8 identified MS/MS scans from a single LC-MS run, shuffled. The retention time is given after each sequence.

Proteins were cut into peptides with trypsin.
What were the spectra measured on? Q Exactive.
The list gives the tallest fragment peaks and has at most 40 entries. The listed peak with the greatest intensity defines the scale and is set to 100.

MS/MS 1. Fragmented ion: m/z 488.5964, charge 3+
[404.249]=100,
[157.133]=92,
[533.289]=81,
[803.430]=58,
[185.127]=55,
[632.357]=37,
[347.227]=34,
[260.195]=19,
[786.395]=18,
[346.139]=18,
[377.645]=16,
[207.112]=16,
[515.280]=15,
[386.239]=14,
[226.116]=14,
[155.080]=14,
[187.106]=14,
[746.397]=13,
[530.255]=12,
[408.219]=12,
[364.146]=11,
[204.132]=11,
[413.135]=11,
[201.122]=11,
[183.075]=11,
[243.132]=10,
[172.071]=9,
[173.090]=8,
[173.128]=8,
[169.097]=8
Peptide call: ALESFLGNVEGSLK 99%
Matched peaks: 157.133 a2, 172.071 internal-GN, 173.128 internal-SL-28, 185.127 b2, 201.122 internal-SL, 243.132 internal-LE, 260.195 y2, 346.139 internal-ESF-18, 347.227 y3, 364.146 internal-ESF, 386.239 y4-18, 404.249 y4, 515.280 y5-18, 530.255 b5-18, 533.289 y5, 632.357 y6, 746.397 y7, 786.395 y8-17
Recorded at 124.1 min

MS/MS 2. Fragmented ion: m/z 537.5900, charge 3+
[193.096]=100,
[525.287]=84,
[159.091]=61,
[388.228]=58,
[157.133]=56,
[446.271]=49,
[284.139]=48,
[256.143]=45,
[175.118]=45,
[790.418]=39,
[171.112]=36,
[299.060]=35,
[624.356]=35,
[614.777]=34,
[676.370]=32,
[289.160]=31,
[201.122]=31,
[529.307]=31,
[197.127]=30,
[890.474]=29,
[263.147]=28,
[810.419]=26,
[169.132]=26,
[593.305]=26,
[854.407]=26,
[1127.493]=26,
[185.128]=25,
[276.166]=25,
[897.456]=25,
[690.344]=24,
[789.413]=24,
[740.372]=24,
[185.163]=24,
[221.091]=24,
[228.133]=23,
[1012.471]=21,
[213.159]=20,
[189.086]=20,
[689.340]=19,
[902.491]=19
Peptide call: VPWTDDSGEVHVNR 99%
Matched peaks: 159.091 immonium W, 169.132 a2, 175.118 y1, 197.127 b2, 263.147 y4^2+, 289.160 y2, 388.228 y3, 525.287 y4, 614.777 y11^2+, 624.356 y5, 810.419 y7, 897.456 y8, 1012.471 y9, 1127.493 y10
Recorded at 63.2 min

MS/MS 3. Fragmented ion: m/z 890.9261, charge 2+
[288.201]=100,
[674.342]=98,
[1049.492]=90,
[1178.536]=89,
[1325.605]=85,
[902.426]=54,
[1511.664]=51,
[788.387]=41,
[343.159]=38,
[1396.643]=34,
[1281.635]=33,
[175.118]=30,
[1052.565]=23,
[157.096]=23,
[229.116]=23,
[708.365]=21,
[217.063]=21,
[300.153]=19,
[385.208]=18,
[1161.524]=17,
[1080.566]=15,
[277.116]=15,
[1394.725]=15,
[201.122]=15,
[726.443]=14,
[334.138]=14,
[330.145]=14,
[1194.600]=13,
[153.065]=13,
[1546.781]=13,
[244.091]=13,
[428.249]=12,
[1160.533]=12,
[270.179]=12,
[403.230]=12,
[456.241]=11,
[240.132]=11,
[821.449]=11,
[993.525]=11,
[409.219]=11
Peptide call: GVIDAFEFNNPSSDLR 99%
Matched peaks: 157.096 b2, 175.118 y1, 201.122 internal-ID-28, 229.116 internal-ID, 270.179 b3, 277.116 internal-FE, 288.201 y2, 300.153 internal-IDA, 334.138 internal-DAF, 385.208 b4, 403.230 y3, 428.249 a5, 456.241 b5, 674.342 y6, 788.387 y7, 902.426 y8, 1049.492 y9, 1160.533 y10-18, 1178.536 y10, 1325.605 y11, 1396.643 y12, 1511.664 y13
Recorded at 117.2 min

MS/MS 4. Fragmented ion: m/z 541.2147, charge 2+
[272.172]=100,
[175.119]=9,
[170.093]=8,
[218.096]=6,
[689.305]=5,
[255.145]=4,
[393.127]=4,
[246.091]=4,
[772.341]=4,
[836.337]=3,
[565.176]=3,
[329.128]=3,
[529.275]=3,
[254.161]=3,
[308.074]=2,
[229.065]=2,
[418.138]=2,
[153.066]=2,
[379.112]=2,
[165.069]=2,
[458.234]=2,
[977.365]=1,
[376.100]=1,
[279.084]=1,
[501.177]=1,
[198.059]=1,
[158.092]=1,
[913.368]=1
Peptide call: NMM[Oxidation]C[Carbamidomethyl]AADPR 99%
Matched peaks: 158.092 y1-17, 175.119 y1, 218.096 a2, 229.065 b2-17, 246.091 b2, 254.161 y2-18, 255.145 y2-17, 272.172 y2, 279.084 internal-MM[Oxidation], 308.074 internal-M[Oxidation]C[Carbamidomethyl], 329.128 b3-64, 376.100 b3-17, 379.112 internal-M[Oxidation]C[Carbamidomethyl]A, 393.127 b3, 418.138 internal-C[Carbamidomethyl]AAD, 458.234 y4, 529.275 y5, 689.305 y6, 772.341 y7-64, 836.337 y7
Recorded at 22.5 min

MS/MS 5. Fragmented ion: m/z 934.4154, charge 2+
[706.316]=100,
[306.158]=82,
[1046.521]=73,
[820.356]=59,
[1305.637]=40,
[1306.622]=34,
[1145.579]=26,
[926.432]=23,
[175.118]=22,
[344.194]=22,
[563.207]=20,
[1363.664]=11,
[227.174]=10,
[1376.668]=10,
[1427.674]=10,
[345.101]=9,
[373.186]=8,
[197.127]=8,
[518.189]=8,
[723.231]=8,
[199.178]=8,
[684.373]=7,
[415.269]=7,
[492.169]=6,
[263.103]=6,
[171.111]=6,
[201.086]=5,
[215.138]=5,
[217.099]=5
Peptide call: FDDNAC[Carbamidomethyl]VLLNPTSDMR 99%
Matched peaks: 175.118 y1, 199.178 internal-LL-28, 227.174 internal-LL, 263.103 b2, 306.158 y2, 345.101 internal-DDN, 373.186 internal-C[Carbamidomethyl]VL, 492.169 b4, 563.207 b5, 706.316 y6, 723.231 b6, 820.356 y7, 1046.521 y9, 1145.579 y10, 1305.637 y11, 1376.668 y12
Recorded at 104.9 min

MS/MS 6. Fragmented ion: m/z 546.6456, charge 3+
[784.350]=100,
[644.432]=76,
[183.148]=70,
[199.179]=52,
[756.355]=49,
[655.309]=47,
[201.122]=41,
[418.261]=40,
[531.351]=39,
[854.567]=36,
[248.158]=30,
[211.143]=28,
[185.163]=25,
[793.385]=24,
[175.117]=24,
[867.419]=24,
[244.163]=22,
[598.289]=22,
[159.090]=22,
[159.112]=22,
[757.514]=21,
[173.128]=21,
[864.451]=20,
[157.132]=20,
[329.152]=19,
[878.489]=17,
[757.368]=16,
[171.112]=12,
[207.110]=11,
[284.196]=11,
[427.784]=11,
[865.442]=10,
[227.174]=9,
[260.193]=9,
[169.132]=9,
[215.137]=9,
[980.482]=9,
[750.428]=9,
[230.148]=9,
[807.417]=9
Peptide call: GDRPATGEPILLGITK 99%
Matched peaks: 171.112 internal-LG, 183.148 internal-PI-28, 199.179 internal-IL-28, 201.122 y4-17^2+, 211.143 internal-PI, 215.137 internal-IT, 227.174 internal-IL, 230.148 y2-18, 248.158 y2, 284.196 internal-LLG, 329.152 b3, 418.261 y4, 427.784 y8^2+, 531.351 y5, 598.289 b6, 644.432 y6, 655.309 b7, 756.355 a8, 757.514 y7, 784.350 b8, 854.567 y8
Recorded at 90.7 min

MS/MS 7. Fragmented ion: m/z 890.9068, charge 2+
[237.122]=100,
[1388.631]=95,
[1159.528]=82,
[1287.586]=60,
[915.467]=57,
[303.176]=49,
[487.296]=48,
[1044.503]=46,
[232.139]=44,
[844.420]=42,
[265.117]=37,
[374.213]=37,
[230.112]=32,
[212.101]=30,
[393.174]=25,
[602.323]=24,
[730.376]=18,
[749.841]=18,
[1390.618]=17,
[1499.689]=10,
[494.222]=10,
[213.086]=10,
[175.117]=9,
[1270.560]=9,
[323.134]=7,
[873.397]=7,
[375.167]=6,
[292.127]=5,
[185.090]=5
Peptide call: TYQTQDEANQDLAAGR 99%
Matched peaks: 175.117 y1, 212.101 internal-QT-18, 230.112 internal-QT, 232.139 y2, 237.122 a2, 265.117 b2, 292.127 internal-YQ, 303.176 y3, 374.213 y4, 375.167 b3-18, 393.174 b3, 487.296 y5, 494.222 b4, 602.323 y6, 730.376 y7, 749.841 y14-18^2+, 844.420 y8, 915.467 y9, 1044.503 y10, 1159.528 y11, 1270.560 y12-17, 1287.586 y12, 1388.631 y13
Recorded at 45.2 min

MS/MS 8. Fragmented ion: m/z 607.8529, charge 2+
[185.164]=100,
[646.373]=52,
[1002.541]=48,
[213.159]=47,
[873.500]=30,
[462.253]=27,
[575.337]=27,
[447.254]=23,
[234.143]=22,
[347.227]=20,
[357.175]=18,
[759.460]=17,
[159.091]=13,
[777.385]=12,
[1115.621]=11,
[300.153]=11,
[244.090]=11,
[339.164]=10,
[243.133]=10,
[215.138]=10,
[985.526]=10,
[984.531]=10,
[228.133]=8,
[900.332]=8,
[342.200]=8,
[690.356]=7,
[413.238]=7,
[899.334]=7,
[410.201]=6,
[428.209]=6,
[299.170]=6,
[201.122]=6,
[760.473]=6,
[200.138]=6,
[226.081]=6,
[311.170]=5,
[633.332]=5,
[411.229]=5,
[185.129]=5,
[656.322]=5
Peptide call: VLENLALDLSK 99%
Matched peaks: 185.129 internal-LA, 185.164 a2, 200.138 internal-NL-28, 201.122 internal-LS, 213.159 b2, 215.138 internal-LE-28, 226.081 internal-EN-18, 228.133 internal-NL, 234.143 y2, 243.133 internal-LE, 244.090 internal-EN, 299.170 internal-NLA, 300.153 internal-ALD, 339.164 internal-LEN-18, 342.200 b3, 347.227 y3, 357.175 internal-LEN, 413.238 internal-LALD, 428.209 internal-ENLA, 462.253 y4, 575.337 y5, 646.373 y6, 759.460 y7, 873.500 y8, 984.531 y9-18, 985.526 y9-18 isotope, 1002.541 y9, 1115.621 y10
Recorded at 103.2 min